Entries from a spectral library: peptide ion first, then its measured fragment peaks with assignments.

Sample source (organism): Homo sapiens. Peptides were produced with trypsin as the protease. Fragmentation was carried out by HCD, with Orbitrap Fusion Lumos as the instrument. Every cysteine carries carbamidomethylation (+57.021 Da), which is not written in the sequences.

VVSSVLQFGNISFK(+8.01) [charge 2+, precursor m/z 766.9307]
Mz 120.081 Int 7 imm F
Mz 136.076 Int 13
Mz 155.128 Int 10 y1
Mz 159.092 Int 7
Mz 171.150 Int 82 a2
Mz 187.108 Int 7 internal VS
Mz 199.145 Int 58 b2
Mz 213.160 Int 7 internal VL
Mz 228.135 Int 10 internal NI
Mz 242.151 Int 9 internal LQ
Mz 256.130 Int 36 internal VSS-H2O
Mz 268.167 Int 10 b3-H2O
Mz 274.141 Int 16 internal VSS
Mz 286.178 Int 14 b3
Mz 302.197 Int 14 y2
Mz 327.206 Int 7
Mz 337.189 Int 16
Mz 341.219 Int 7 internal VLQ
Mz 355.200 Int 42 b4-H2O
Mz 373.211 Int 17 b4
Mz 387.226 Int 11 internal SSVL
Mz 389.229 Int 36 y3
Mz 404.232 Int 7
Mz 454.269 Int 19 b5-H2O
Mz 468.287 Int 7
Mz 472.280 Int 11 b5
Mz 486.295 Int 7
Mz 502.313 Int 13 y4
Mz 543.260 Int 10
Mz 616.356 Int 12 y5
Mz 673.379 Int 46 y6
Mz 820.447 Int 71 y7
Mz 930.495 Int 14 y8-H2O
Mz 931.483 Int 45 y8-NH3
Mz 948.506 Int 52 y8
Mz 1061.590 Int 100 y9
Mz 1160.664 Int 14 y10
Mz 1161.663 Int 15 y10 isotope
Mz 1247.696 Int 20 y11
Mz 1334.721 Int 59 y12
Match confidence: near certain

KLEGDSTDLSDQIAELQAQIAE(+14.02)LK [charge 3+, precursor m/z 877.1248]
Mz 129.102 Int 34 y1-H2O
Mz 147.112 Int 49 y1
Mz 159.091 Int 45
Mz 178.248 Int 66
Mz 228.134 Int 63
Mz 242.149 Int 58
Mz 260.197 Int 44 y2
Mz 311.133 Int 34
Mz 331.124 Int 40 internal SDQ
Mz 403.256 Int 37 y3
Mz 474.293 Int 52 y4
Mz 496.277 Int 44
Mz 779.372 Int 81
Mz 786.473 Int 68 y7
Mz 805.384 Int 84
Mz 846.388 Int 69 b8
Mz 847.408 Int 36
Mz 904.461 Int 34
Mz 914.533 Int 48 y8
Mz 946.496 Int 37
Mz 959.470 Int 79 b9
Mz 967.491 Int 34
Mz 1022.024 Int 41
Mz 1027.604 Int 50
Mz 1028.626 Int 37
Mz 1032.522 Int 36
Mz 1050.520 Int 36
Mz 1067.541 Int 34
Mz 1074.536 Int 34
Mz 1077.569 Int 34
Mz 1156.658 Int 54 y10
Mz 1161.530 Int 44 b11
Mz 1186.629 Int 65
Mz 1205.608 Int 36
Mz 1226.621 Int 34
Mz 1227.685 Int 100 y11
Mz 1289.591 Int 87 b12
Mz 1290.602 Int 100 b12 isotope
Mz 1291.638 Int 68
Mz 1403.673 Int 60
Match confidence: very likely

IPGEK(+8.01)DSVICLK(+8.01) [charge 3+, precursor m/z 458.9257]
Mz 120.081 Int 11
Mz 129.102 Int 24
Mz 136.076 Int 10
Mz 137.104 Int 8
Mz 137.117 Int 30 y1-H2O
Mz 147.113 Int 8
Mz 155.082 Int 10 internal PG
Mz 155.127 Int 18 y1
Mz 173.129 Int 7
Mz 175.119 Int 12
Mz 176.020 Int 8
Mz 183.149 Int 7 a2
Mz 185.128 Int 7
Mz 201.124 Int 7
Mz 248.042 Int 16
Mz 268.134 Int 8
Mz 268.212 Int 17 y2
Mz 274.123 Int 8 internal IC
Mz 284.125 Int 14 internal PGE
Mz 338.183 Int 13
Mz 347.187 Int 22
Mz 415.268 Int 28
Mz 420.235 Int 7 internal PGEK(+8.01)
Mz 421.233 Int 55 y11³⁺
Mz 428.243 Int 35 y3
Mz 489.787 Int 11 y8²⁺
Mz 517.251 Int 7
Mz 541.328 Int 39 y4
Mz 582.819 Int 35 y10²⁺
Mz 622.324 Int 8
Mz 630.843 Int 12
Mz 631.346 Int 100 y11²⁺
Mz 640.396 Int 8 y5
Mz 721.365 Int 10
Mz 727.429 Int 23 y6
Mz 834.445 Int 13 b8
Mz 842.456 Int 30 y7
Mz 978.562 Int 15 y8
Mz 994.480 Int 10
Mz 1164.628 Int 11 y10
Match confidence: near certain

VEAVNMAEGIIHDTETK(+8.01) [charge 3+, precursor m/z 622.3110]
Mz 120.080 Int 44
Mz 129.102 Int 41
Mz 136.075 Int 46
Mz 137.116 Int 29 y1-H2O
Mz 143.118 Int 33
Mz 171.112 Int 16
Mz 183.112 Int 19
Mz 183.149 Int 29
Mz 186.087 Int 17
Mz 201.123 Int 100 a2
Mz 210.025 Int 17
Mz 211.144 Int 20
Mz 229.118 Int 77 b2
Mz 265.118 Int 17
Mz 285.155 Int 22 internal AVN
Mz 300.156 Int 30 b3
Mz 530.297 Int 43
Mz 560.284 Int 18
Mz 578.304 Int 16
Mz 607.324 Int 19
Mz 611.314 Int 24 y11²⁺
Mz 613.322 Int 16
Mz 673.310 Int 19
Mz 733.858 Int 18 y13²⁺
Mz 734.355 Int 23 y13²⁺ isotope
Mz 736.366 Int 30
Mz 738.353 Int 28 y6
Mz 818.922 Int 24 y15²⁺
Mz 819.413 Int 26
Mz 849.449 Int 89
Mz 851.438 Int 34 y7
Mz 856.474 Int 16
Mz 883.482 Int 20
Mz 906.472 Int 18
Mz 924.506 Int 17
Mz 962.526 Int 17
Mz 1021.539 Int 39 y9
Mz 1059.578 Int 32
Mz 1150.582 Int 22 y10
Mz 1221.626 Int 39 y11
Match confidence: near certain